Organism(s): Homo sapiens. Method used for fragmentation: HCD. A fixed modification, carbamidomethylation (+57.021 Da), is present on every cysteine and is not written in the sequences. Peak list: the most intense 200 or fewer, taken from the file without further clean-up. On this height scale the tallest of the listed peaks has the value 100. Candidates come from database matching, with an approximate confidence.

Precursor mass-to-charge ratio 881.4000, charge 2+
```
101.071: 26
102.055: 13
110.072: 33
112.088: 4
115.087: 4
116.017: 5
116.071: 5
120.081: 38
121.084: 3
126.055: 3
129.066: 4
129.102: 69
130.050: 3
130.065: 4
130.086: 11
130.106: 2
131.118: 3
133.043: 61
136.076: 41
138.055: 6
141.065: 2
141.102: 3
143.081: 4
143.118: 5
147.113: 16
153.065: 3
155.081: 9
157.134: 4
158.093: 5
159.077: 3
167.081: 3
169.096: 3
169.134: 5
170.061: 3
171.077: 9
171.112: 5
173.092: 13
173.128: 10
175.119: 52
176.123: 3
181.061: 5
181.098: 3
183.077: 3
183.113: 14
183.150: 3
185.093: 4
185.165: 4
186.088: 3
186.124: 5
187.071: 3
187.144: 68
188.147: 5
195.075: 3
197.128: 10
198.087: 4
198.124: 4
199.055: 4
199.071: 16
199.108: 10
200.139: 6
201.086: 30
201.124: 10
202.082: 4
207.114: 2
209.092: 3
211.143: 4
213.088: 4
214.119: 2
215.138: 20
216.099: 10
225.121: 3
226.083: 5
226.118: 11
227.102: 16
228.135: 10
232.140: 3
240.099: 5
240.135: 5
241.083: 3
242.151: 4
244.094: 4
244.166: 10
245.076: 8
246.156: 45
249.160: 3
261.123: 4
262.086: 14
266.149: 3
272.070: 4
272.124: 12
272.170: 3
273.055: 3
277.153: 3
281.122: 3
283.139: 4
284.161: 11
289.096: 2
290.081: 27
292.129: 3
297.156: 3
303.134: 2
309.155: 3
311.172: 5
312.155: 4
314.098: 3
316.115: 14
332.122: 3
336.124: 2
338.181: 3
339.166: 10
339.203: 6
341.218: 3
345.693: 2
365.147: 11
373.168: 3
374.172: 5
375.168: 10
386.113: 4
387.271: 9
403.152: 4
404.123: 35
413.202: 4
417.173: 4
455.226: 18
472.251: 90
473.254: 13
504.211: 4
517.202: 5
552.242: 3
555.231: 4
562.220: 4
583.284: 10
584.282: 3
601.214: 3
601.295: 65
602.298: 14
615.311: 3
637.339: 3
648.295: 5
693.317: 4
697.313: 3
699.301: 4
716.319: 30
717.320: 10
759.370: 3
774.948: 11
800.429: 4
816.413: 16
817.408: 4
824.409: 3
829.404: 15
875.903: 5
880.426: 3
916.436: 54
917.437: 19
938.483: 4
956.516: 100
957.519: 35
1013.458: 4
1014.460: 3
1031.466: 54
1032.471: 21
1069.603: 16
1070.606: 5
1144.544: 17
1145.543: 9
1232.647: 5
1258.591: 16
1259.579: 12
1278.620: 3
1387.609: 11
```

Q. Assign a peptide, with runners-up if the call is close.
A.
#1 TLCENLDSLDEPEAR (99%)

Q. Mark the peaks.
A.
* 175.119 = y1
* 246.156 = y2
* 472.251 = y4
* 601.295 = y5
* 716.319 = y6
* 829.404 = y7
* 916.436 = y8
* 1031.466 = y9
* 1144.544 = y10
* 1258.591 = y11
* 215.138 = b2
* 375.168 = b3
* 504.211 = b4
* 1387.609 = b12
* 158.093 = y1-NH3
* 455.226 = y4-NH3
* 583.284 = y5-H2O
* 699.301 = y6-NH3
* 1013.458 = y9-H2O
* 197.128 = b2-H2O
* 187.144 = a2
* 386.113 = internal-CEN-H2O
* 404.123 = internal-CEN
* 102.055 = Imm-E
* 112.088 = Imm-R-NH3
* 133.043 = Imm-C(cam)
* 176.123 = y1 iso1
* 188.147 = a2 iso1
* 473.254 = y4 iso1
* 584.282 = y5-H2O iso1
* 602.298 = y5 iso1
* 717.320 = y6 iso1
* 917.437 = y8 iso1
* 1014.460 = y9-H2O iso1
* 1032.471 = y9 iso1
* 1145.543 = y10 iso1

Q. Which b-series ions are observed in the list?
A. b2, b3, b4 and b12.

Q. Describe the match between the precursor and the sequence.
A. Using the theoretical m/z of 881.4016, one obtains an error of -1.8 ppm.

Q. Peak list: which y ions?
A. y1, y2, y4, y5, y6, y7, y8, y9, y10 and y11.

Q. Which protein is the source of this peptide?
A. AP-1 complex subunit beta-1 (AP1B1, Q10567), residues 431 to 445.